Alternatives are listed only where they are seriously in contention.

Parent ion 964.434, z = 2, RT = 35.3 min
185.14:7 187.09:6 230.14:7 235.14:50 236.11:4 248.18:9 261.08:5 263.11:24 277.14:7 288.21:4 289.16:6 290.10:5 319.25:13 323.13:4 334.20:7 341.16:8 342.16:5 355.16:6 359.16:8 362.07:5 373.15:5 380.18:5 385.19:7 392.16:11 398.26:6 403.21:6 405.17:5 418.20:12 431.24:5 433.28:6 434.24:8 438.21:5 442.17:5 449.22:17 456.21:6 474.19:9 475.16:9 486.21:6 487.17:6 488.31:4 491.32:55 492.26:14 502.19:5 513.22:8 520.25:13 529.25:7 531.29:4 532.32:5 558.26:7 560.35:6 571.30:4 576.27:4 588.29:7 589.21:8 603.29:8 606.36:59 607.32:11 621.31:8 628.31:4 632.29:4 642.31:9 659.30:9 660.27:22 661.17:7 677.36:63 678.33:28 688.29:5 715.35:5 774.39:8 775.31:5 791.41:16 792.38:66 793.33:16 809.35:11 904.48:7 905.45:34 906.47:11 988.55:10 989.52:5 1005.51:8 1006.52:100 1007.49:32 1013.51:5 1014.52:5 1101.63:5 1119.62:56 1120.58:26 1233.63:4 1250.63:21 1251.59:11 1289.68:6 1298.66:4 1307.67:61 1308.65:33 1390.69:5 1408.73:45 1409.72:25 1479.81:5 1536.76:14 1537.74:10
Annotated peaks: 1006.52: y10; 792.38: y8; 677.36: y7; 1307.67: y13; 606.36: y6; 1119.62: y11; 491.32: y5; 235.14: a2; 1408.73: y14; 905.45: y9; 1308.65: y13 M+1; 1007.49: y10 M+1; 678.33: b7; 1120.58: y11 M+1; 1409.72: y14 M+1; 263.11: b2; 660.27: b7-H2O; 1250.63: y12; 449.22: b4; 793.33: y8 M+1; 791.41: b8-H2O; 1536.76: y16; 319.25: y3; 520.25: b5; 607.32: y6 M+1; 809.35: b8; 906.47: y9 M+1; 392.16: b3; 1537.74: y16 M+1; 988.55: y10-H2O; 474.19: y5-NH3; 248.18: y2; 659.30: y7-H2O; 774.39: y8-H2O; 1005.51: b10-H2O; 621.31: b6; 603.29: b6-H2O; 434.24: y4; 589.21: y6-NH3; 904.48: b9-H2O; 588.29: y6-H2O; 230.14: y2-H2O; 661.17: b7-H2O M+1; 1289.68: y13-H2O; 560.35: y11(2+); 1101.63: y11-H2O; 1390.69: y14-H2O; 1479.81: y15; 502.19: b5-H2O; 431.24: b4-H2O
Rank 1: DFEGATGMITIDAN[Deamidated]GDATK, 85% or other, 15%
PTMs: deamidation on N14; Formula: C80H126N20O33S; Intensity explained: 79%; Cleavages seen: 16 of 18; Measured neutral mass: 1926.853 Da; Order not fixed by the main ion series: D1-F2, T18-K19

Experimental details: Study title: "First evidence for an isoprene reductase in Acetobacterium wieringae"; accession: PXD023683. The sample was digested using trypsin. For these measurements the instrument was Orbitrap Fusion Lumos and fragmentation was done by HCD. Fragment tolerance: 0.5 m/z.